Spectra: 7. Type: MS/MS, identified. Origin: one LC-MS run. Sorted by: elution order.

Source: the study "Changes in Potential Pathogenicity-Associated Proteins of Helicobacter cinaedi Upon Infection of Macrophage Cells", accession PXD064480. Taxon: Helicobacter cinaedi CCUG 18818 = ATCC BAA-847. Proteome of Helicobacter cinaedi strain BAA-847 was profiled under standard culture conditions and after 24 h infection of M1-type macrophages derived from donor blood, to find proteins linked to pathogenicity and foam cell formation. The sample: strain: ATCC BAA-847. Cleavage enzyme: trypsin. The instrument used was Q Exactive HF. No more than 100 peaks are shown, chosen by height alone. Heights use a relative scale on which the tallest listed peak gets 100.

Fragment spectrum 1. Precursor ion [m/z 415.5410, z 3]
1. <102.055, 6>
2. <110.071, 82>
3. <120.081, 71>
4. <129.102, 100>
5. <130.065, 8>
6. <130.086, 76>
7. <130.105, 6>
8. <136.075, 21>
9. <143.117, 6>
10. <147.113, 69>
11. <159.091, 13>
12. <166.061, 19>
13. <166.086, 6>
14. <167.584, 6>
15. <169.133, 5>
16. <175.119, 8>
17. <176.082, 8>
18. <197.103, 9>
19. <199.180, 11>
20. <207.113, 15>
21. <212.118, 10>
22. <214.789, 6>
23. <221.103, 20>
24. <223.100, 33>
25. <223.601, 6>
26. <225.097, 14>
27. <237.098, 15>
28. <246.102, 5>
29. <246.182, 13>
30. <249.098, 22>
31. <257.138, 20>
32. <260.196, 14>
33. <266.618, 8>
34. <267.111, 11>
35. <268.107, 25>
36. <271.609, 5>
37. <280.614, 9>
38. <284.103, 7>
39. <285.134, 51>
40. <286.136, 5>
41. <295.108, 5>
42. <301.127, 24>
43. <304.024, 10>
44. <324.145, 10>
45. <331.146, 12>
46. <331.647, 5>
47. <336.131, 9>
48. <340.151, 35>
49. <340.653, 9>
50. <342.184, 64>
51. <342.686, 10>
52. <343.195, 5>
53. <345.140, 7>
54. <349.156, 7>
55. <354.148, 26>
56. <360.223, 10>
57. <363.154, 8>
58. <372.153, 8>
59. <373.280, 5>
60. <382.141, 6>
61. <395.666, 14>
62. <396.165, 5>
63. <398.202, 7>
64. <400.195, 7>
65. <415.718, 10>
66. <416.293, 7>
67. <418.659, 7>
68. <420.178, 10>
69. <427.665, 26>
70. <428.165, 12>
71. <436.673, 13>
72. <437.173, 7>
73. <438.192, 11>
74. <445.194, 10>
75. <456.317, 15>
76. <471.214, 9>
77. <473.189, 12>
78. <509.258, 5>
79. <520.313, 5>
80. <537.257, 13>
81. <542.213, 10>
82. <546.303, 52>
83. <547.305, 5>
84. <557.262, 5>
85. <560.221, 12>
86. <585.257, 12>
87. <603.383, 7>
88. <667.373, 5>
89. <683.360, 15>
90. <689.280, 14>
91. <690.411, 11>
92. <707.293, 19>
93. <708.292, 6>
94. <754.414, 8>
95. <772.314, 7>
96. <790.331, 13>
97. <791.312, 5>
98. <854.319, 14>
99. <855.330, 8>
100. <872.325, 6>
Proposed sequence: EHSHSFM[+15.9949]LIK (confidence 99%)
Formula: C55H85N15O16S | Observed mass: 1243.601 Da
Ions assigned: [(129.102, "y1-H2O+"), (110.071, "imm. H"), (130.086, "y1-NH3+"), (120.081, "imm. F"), (147.113, "y1+"), (354.148, "b6-H2O++"), (427.665, "b7-H2O++"), (249.098, "b2-H2O+"), (707.293, "b6-H2O+"), (237.098, "b4-H2O++"), (456.317, "y4-CH4SO+"), (260.196, "y2+"), (854.319, "b7-H2O+"), (436.673, "b7++"), (473.189, "b4-H2O+"), (560.221, "b5-H2O+"), (428.165, "b7-H2O++ isotope"), (267.111, "b2+"), (280.614, "b5-H2O++"), (336.131, "b3-H2O+"), (363.154, "b6++"), (754.414, "y6+"), (855.330, "b7-H2O+ isotope"), (437.173, "b7++ isotope"), (603.383, "y5-CH4SO+"), (872.325, "b7+"), (708.292, "b6-H2O+ isotope"), (382.141, "int. SFM[+15.9949]"), (102.055, "a1+"), (130.105, "y1-H2O+ isotope"), (373.280, "y3+"), (520.313, "y4+"), (246.102, "b4++"), (667.373, "y5+")]

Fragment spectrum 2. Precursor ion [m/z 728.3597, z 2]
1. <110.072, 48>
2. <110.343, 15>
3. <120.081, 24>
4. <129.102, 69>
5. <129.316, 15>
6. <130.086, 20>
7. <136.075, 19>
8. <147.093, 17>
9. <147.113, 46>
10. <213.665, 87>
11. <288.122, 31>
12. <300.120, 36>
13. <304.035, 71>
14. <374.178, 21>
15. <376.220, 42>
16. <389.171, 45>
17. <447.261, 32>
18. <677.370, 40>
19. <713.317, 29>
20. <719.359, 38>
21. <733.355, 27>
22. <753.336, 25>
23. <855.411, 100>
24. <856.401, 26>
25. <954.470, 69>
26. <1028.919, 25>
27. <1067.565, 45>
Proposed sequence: TSEALVAAC[+57.0215]KYDK (confidence 90%)
Formula: C62H102N16O22S | Observed mass: 1454.705 Da
Ions assigned: [(855.411, "y7+"), (954.470, "y8+"), (129.102, "y1-H2O+"), (147.113, "y1+"), (1067.565, "y9+"), (389.171, "b4+"), (719.359, "precursor-H2O++"), (300.120, "b3-H2O+"), (288.122, "int. SEA"), (713.317, "y5+"), (130.086, "y1-NH3+"), (136.075, "imm. Y")]

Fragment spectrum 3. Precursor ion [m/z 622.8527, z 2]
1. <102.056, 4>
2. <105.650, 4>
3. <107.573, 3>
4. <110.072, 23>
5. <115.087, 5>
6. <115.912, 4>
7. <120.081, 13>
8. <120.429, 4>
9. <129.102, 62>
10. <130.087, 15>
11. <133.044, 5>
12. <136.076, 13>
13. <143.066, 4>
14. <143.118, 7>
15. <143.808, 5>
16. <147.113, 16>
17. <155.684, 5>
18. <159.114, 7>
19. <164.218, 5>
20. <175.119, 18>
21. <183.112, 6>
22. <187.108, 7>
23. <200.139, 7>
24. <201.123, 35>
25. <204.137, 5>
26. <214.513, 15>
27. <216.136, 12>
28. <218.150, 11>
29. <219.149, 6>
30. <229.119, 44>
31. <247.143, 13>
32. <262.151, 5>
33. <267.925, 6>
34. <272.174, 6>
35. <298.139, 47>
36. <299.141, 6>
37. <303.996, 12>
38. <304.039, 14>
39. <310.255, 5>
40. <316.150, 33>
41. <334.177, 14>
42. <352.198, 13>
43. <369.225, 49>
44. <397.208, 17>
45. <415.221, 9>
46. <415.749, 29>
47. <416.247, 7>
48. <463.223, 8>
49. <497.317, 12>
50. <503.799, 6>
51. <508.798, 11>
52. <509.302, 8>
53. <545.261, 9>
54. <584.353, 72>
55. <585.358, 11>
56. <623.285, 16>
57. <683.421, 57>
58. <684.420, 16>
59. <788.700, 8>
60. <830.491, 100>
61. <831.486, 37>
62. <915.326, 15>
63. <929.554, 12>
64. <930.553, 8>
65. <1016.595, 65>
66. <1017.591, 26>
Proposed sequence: VESVFVSKPPR (confidence 99%)
Formula: C57H93N15O16 | Observed mass: 1243.691 Da
Ions assigned: [(830.491, "y7+"), (584.353, "y5+"), (1016.595, "y9+"), (683.421, "y6+"), (369.225, "y3+"), (298.139, "b3-H2O+"), (229.119, "b2+"), (201.123, "a2+"), (316.150, "b3+"), (415.749, "y7++"), (1017.591, "y9+ isotope"), (175.119, "y1+"), (397.208, "b4-H2O+"), (684.420, "y6+ isotope"), (334.177, "int. SVF"), (120.081, "imm. F"), (352.198, "y3-NH3+"), (247.143, "int. VF"), (929.554, "y8+"), (497.317, "y4+"), (216.136, "int. SK"), (585.358, "y5+ isotope"), (508.798, "y9++"), (415.221, "b4+"), (463.223, "int. ESVF"), (930.553, "y8+ isotope"), (509.302, "y9++ isotope"), (159.114, "int. SV-CO"), (187.108, "int. SV"), (416.247, "y7++ isotope"), (272.174, "y2+"), (219.149, "int. VF-CO"), (299.141, "b3-H2O+ isotope"), (102.056, "imm. E")]

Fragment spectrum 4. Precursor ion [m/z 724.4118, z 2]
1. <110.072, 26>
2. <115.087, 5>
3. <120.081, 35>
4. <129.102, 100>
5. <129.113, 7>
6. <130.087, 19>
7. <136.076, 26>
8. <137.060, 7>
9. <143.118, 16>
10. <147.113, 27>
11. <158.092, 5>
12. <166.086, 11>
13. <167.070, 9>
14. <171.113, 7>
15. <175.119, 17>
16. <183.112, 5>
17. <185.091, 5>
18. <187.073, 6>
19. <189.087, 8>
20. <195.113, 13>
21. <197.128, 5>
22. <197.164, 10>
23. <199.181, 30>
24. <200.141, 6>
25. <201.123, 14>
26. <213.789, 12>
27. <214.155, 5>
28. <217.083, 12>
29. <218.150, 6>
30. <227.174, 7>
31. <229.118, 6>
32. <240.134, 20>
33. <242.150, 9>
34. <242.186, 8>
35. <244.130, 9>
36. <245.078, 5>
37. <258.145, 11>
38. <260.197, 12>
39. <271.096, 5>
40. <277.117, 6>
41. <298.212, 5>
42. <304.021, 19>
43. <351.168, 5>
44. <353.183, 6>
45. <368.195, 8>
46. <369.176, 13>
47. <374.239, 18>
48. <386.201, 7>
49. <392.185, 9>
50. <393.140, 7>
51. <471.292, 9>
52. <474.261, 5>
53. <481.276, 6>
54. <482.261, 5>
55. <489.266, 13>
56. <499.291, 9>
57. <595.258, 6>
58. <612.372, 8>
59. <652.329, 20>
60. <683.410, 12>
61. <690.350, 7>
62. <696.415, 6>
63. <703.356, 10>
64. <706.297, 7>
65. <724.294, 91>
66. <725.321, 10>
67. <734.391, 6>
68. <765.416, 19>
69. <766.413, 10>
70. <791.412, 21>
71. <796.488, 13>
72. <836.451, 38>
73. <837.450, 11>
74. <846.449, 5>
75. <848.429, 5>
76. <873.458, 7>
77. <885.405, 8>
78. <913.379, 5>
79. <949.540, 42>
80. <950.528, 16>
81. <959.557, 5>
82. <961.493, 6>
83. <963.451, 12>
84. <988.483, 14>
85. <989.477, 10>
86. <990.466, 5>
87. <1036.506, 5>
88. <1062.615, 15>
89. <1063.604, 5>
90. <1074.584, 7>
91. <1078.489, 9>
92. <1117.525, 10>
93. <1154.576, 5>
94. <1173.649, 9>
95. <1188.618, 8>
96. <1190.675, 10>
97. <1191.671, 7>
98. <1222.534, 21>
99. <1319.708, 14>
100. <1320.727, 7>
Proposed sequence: KEQILALYDNLK (confidence 99%)
Formula: C66H110N16O20 | Observed mass: 1446.809 Da
Ions assigned: [(129.102, "y1-H2O+"), (949.540, "y8+"), (836.451, "y7+"), (147.113, "y1+"), (136.076, "imm. Y"), (652.329, "y5+"), (240.134, "b2-H2O+"), (130.087, "y1-NH3+"), (765.416, "y6+"), (374.239, "y3+"), (1062.615, "y9+"), (1319.708, "y11+"), (796.488, "b7+"), (489.266, "y4+"), (369.176, "b3-NH3+"), (260.197, "y2+"), (683.410, "b6+"), (258.145, "b2+"), (837.450, "y7+ isotope"), (1190.675, "y10+"), (766.413, "y6+ isotope"), (471.292, "a4+"), (499.291, "b4+"), (1173.649, "y10-NH3+"), (1188.618, "b10+"), (612.372, "b5+"), (242.186, "y2-H2O+"), (368.195, "b3-H2O+"), (393.140, "int. YDN"), (1191.671, "y10+ isotope"), (386.201, "b3+"), (1074.584, "b9+"), (481.276, "b4-H2O+"), (298.212, "int. ILA"), (959.557, "b8+"), (482.261, "b4-NH3+")]

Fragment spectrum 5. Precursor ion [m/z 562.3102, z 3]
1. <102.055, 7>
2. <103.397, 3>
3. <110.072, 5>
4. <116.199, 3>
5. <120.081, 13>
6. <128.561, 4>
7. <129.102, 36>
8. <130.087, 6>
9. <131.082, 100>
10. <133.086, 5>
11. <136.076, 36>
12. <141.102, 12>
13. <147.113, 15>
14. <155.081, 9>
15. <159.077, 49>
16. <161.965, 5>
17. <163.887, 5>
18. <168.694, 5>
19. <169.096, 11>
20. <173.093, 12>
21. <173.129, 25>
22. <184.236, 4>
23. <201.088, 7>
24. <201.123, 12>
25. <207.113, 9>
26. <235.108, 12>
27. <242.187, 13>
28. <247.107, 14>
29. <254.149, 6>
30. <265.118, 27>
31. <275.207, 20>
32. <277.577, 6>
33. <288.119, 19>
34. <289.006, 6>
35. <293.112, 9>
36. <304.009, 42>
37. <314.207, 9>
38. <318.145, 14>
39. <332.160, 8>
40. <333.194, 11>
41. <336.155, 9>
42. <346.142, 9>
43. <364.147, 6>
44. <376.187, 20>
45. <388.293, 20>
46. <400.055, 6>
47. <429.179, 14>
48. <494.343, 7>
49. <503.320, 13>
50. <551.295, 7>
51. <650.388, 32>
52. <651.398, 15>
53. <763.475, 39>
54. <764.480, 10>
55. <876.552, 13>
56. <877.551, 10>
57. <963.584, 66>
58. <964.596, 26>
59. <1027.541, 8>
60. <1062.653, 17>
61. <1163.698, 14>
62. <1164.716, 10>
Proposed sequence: SAEYATVSLIFDIKK (confidence 99%)
Formula: C78H125N17O24 | Observed mass: 1683.909 Da
Ions assigned: [(131.082, "a2+"), (963.584, "y8+"), (159.077, "b2+"), (763.475, "y6+"), (129.102, "y1-H2O+"), (136.076, "imm. Y"), (650.388, "y5+"), (265.118, "int. EY-CO"), (173.129, "int. TV-CO"), (376.187, "int. IFD"), (275.207, "y2+"), (388.293, "y3+"), (288.119, "b3+"), (1062.653, "y9+"), (147.113, "y1+"), (1163.698, "y10+"), (318.145, "int. YAT-H2O"), (503.320, "y4+"), (876.552, "y7+"), (120.081, "imm. F"), (242.187, "int. IK"), (201.123, "int. TV"), (235.108, "int. YA"), (173.093, "int. AT"), (764.480, "y6+ isotope"), (877.551, "y7+ isotope"), (314.207, "int. SLI"), (336.155, "int. YAT"), (207.113, "int. YA-CO"), (155.081, "int. AT-H2O"), (293.112, "int. EY"), (346.142, "int. AEY-H2O"), (102.055, "imm. E"), (201.088, "int. AE"), (130.087, "y1-NH3+"), (364.147, "int. AEY")]

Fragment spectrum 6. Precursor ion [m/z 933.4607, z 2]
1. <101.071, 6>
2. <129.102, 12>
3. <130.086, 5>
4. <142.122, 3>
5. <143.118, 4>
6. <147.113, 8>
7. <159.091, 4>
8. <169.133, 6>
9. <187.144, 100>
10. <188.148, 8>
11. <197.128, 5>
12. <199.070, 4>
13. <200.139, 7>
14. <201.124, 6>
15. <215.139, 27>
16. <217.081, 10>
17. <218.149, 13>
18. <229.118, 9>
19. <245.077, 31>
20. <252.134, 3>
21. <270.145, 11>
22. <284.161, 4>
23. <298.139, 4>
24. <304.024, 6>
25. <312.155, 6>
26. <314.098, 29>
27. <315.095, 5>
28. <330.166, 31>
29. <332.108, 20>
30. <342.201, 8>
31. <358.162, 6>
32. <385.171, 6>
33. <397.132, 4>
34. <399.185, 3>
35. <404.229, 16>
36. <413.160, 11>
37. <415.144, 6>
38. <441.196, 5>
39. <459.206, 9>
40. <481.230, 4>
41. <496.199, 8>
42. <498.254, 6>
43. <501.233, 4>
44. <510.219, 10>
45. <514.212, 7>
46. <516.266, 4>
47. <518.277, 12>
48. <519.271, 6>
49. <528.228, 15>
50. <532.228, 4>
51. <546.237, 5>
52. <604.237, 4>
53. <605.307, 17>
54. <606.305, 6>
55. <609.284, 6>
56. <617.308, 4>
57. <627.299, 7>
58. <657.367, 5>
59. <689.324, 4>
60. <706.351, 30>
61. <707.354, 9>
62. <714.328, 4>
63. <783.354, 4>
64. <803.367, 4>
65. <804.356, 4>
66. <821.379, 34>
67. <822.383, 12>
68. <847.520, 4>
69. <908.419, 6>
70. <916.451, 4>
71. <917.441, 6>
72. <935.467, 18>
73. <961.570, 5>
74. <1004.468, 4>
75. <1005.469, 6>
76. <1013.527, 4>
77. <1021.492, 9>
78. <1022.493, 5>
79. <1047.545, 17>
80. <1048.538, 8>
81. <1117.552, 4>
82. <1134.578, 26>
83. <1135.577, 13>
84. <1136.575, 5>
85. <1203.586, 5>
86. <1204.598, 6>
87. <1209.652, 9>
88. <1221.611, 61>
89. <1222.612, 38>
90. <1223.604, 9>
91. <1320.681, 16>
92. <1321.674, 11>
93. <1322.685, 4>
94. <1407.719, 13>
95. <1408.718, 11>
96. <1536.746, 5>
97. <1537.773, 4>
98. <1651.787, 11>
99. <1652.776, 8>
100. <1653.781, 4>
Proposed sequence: TIDESVSSLLDTSNWAK (confidence 99%)
Formula: C80H128N20O31 | Observed mass: 1864.907 Da
Ions assigned: [(187.144, "a2+"), (1221.611, "y11+"), (1222.612, "y11+ isotope"), (821.379, "y7+"), (330.166, "b3+"), (245.077, "int. DE"), (706.351, "y6+"), (314.098, "int. DES-H2O"), (215.139, "b2+"), (1134.578, "y10+"), (332.108, "int. DES"), (605.307, "y5+"), (1047.545, "y9+"), (404.229, "y3+"), (1320.681, "y12+"), (528.228, "b5-H2O+"), (1135.577, "y10+ isotope"), (1407.719, "y13+"), (218.149, "y2+"), (822.383, "y7+ isotope"), (129.102, "y1-H2O+"), (518.277, "y4+"), (1321.674, "y12+ isotope"), (1408.718, "y13+ isotope"), (1651.787, "y15+"), (217.081, "int. ES"), (229.118, "int. ID"), (707.354, "y6+ isotope"), (1223.604, "y11+ 2nd isotope"), (459.206, "b4+"), (147.113, "y1+"), (188.148, "a2+ isotope"), (342.201, "int. LLD"), (627.299, "b6-H2O+"), (200.139, "y2-H2O+"), (1204.598, "y11-NH3+"), (606.305, "y5+ isotope"), (917.441, "y8-NH3+"), (201.124, "y2-NH3+"), (312.155, "b3-H2O+"), (358.162, "int. IDE"), (130.086, "y1-NH3+"), (546.237, "b5+"), (1203.586, "y11-H2O+"), (197.128, "b2-H2O+"), (1136.575, "y10+ 2nd isotope"), (1536.746, "y14+"), (441.196, "b4-H2O+"), (199.070, "int. ES-H2O"), (1322.685, "y12+ 2nd isotope"), (714.328, "b7-H2O+"), (689.324, "y6-NH3+"), (803.367, "y7-H2O+"), (159.091, "imm. W"), (1117.552, "y10-NH3+"), (804.356, "y7-NH3+"), (916.451, "y8-H2O+")]

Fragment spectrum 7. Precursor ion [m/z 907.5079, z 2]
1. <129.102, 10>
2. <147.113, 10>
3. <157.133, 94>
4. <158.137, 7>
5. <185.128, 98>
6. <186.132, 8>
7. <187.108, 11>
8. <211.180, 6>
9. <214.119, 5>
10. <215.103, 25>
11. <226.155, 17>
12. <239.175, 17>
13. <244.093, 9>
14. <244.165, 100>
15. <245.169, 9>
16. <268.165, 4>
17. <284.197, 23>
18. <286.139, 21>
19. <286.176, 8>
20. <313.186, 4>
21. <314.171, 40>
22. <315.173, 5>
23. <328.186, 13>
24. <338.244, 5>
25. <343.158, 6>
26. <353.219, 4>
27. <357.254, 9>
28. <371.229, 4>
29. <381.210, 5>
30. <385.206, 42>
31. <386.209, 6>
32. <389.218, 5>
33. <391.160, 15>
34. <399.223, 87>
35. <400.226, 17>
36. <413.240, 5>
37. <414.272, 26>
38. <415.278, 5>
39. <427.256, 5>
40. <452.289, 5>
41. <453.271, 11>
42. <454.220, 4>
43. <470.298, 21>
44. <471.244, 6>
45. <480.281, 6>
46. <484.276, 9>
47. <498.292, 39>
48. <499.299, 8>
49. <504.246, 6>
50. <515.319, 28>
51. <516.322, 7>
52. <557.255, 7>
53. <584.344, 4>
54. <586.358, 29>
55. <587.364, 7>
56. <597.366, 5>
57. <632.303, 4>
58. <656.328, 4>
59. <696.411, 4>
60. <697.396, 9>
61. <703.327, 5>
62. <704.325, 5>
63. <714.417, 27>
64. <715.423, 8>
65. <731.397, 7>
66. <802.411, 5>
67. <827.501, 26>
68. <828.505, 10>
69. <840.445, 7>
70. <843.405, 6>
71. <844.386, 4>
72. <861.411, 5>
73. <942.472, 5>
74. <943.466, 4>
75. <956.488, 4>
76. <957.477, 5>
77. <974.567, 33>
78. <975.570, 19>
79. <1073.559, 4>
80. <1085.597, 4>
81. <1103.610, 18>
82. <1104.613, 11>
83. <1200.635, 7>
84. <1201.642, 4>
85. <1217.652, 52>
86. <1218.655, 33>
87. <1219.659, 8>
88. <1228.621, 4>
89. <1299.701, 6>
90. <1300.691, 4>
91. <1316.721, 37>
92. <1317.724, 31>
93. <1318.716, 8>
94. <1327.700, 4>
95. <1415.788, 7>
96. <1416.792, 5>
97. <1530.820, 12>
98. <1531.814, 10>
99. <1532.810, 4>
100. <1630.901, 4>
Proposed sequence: AIVDVVNEFLQATGLPK (confidence 99%)
Formula: C83H136N20O25 | Observed mass: 1813.001 Da
Ions assigned: [(244.165, "y2+"), (185.128, "b2+"), (157.133, "a2+"), (399.223, "b4+"), (1217.652, "y11+"), (314.171, "int. VDV"), (498.292, "b5+"), (1316.721, "y12+"), (974.567, "y9+"), (1218.655, "y11+ isotope"), (1317.724, "y12+ isotope"), (586.358, "y6+"), (515.319, "y5+"), (714.417, "y7+"), (827.501, "y8+"), (414.272, "y4+"), (215.103, "int. VD"), (284.197, "b3+"), (470.298, "a5+"), (975.570, "y9+ isotope"), (1103.610, "y10+"), (400.226, "b4+ isotope"), (226.155, "y2-H2O+"), (391.160, "int. NEF"), (328.186, "int. IVD"), (1530.820, "y14+"), (187.108, "int. VD-CO"), (1104.613, "y10+ isotope"), (147.113, "y1+"), (1531.814, "y14+ isotope"), (828.505, "y8+ isotope"), (129.102, "y1-H2O+"), (245.169, "y2+ isotope"), (697.396, "y7-NH3+"), (357.254, "y3+"), (244.093, "int. NE"), (715.423, "y7+ isotope"), (1318.716, "y12+ 2nd isotope"), (499.299, "b5+ isotope"), (186.132, "b2+ isotope"), (1219.659, "y11+ 2nd isotope"), (516.322, "y5+ isotope"), (158.137, "a2+ isotope"), (587.364, "y6+ isotope"), (1200.635, "y11-NH3+"), (840.445, "b8+"), (1415.788, "y13+"), (504.246, "int. NEFL"), (480.281, "b5-H2O+"), (1299.701, "b12+"), (597.366, "b6+"), (427.256, "int. IVDV"), (1416.792, "y13+ isotope"), (413.240, "int. VDVV"), (214.119, "int. VN"), (381.210, "b4-H2O+"), (315.173, "int. VDV isotope"), (389.218, "int. FLQ"), (415.278, "y4+ isotope"), (268.165, "int. GLP"), (1201.642, "y11-NH3+ isotope"), (1085.597, "y10-H2O+"), (1532.810, "y14+ 2nd isotope"), (371.229, "a4+"), (696.411, "y7-H2O+"), (313.186, "int. VVN")]